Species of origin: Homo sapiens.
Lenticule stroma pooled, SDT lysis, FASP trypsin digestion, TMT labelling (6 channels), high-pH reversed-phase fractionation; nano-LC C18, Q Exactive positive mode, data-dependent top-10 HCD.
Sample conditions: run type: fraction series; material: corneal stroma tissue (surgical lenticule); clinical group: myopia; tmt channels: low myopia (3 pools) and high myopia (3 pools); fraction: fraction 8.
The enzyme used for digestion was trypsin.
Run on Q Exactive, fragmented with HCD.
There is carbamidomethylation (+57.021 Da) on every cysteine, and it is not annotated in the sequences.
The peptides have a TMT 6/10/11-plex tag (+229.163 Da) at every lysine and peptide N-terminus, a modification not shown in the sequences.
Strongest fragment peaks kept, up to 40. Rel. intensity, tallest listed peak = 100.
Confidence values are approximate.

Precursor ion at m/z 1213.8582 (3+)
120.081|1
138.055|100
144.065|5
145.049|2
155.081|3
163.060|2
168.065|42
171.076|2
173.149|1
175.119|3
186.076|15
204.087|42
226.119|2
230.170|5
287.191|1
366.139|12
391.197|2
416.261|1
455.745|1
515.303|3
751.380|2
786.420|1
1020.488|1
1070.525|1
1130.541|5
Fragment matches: no ion series assigned
Match: unknown
Observed mass: 3638.553 Da